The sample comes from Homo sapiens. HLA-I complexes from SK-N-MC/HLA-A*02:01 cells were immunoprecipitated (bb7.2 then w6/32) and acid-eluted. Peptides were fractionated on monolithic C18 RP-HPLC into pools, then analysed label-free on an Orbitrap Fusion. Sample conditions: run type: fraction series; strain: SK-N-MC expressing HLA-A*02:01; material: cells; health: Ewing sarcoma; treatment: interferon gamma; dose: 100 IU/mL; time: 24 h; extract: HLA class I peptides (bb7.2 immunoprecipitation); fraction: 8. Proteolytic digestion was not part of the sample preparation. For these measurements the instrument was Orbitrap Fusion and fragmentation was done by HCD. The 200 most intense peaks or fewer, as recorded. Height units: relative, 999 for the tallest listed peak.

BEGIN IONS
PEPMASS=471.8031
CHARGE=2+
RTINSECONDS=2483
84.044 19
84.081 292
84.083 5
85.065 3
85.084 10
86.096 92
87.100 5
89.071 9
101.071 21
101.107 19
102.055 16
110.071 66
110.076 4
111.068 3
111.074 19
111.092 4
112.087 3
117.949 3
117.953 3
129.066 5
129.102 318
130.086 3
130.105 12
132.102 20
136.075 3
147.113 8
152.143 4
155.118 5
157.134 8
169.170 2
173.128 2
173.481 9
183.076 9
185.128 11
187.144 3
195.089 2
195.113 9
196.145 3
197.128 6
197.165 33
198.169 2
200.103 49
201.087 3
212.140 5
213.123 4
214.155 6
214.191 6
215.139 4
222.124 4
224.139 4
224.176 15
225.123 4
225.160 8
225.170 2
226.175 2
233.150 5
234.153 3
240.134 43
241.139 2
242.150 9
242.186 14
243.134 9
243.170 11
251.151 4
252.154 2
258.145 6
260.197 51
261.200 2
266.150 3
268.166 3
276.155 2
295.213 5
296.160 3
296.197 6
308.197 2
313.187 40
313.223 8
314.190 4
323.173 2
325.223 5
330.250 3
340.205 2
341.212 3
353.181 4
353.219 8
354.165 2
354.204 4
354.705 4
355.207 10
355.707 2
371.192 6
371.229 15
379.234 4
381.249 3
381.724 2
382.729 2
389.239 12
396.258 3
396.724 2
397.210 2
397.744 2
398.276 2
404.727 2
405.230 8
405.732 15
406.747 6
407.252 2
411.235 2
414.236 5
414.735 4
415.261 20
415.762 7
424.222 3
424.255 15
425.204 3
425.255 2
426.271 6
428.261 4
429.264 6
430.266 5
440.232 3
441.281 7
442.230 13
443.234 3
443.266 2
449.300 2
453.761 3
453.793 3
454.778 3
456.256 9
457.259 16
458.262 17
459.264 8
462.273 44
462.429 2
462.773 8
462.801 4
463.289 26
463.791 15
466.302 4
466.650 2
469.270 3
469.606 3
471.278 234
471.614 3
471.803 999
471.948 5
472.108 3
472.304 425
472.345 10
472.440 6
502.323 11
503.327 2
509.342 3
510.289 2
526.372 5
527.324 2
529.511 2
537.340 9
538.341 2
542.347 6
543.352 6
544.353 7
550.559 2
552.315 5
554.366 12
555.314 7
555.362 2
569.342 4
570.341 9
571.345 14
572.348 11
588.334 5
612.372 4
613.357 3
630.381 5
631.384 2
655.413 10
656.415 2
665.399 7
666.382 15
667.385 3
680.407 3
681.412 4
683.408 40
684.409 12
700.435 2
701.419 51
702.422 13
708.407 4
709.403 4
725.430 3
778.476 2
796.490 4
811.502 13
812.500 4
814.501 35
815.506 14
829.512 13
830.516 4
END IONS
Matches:
* KLAQLEKL, 99%
Modifications: none; Chemical formula: C43H79N11O12; Calculated mass: 941.5910 Da; Precursor mass error: +0.7 ppm; Explained intensity: 64%; Bond coverage: 7 of 7
Peak labels:
| m/z | ion |
|---|---|
| 84.044 | imm. E-H2O |
| 84.081 | imm. K-NH3 |
| 85.084 | imm. K-NH3 isotope |
| 86.096 | imm. L/I |
| 87.100 | imm. L/I isotope |
| 101.071 | imm. Q |
| 101.107 | a1 |
| 102.055 | imm. E |
| 132.102 | y1 |
| 212.140 | b4-H2O++ |
| 214.191 | a2 |
| 224.176 | b2-H2O |
| 225.160 | b2-NH3 |
| 242.186 | b2 |
| 243.170 | y2-NH3 |
| 260.197 | y2 |
| 261.200 | y2 isotope |
| 295.213 | b3-H2O |
| 296.197 | b3-NH3 |
| 313.187 | int LAQ |
| 313.223 | b3 |
| 314.190 | int LAQ isotope |
| 353.181 | int QLE-H2O |
| 371.192 | int QLE |
| 371.229 | y3-H2O |
| 389.239 | y3 |
| 397.744 | b7-NH3++ |
| 424.255 | b4-NH3 |
| 425.255 | b4-NH3 isotope |
| 426.271 | int LAQL |
| 441.281 | b4 |
| 442.230 | int AQLE |
| 443.234 | int AQLE isotope |
| 462.801 | parent-H2O++ |
| 463.289 | parent-NH3++ |
| 463.791 | parent-NH3++ isotope |
| 471.803 | parent++ |
| 472.304 | parent++ isotope |
| 502.323 | y4 |
| 503.327 | y4 isotope |
| 526.372 | a5 |
| 537.340 | b5-NH3 |
| 538.341 | b5-NH3 isotope |
| 554.366 | b5 |
| 612.372 | y5-H2O |
| 613.357 | y5-NH3 |
| 630.381 | y5 |
| 631.384 | y5 isotope |
| 655.413 | a6 |
| 656.415 | a6 isotope |
| 665.399 | b6-H2O |
| 666.382 | b6-NH3 |
| 667.385 | b6-NH3 isotope |
| 683.408 | b6 |
| 684.409 | b6 isotope |
| 701.419 | y6 |
| 702.422 | y6 isotope |
| 796.490 | y7-H2O |
| 811.502 | b7 |
| 812.500 | b7 isotope |
| 814.501 | y7 |
| 815.506 | y7 isotope |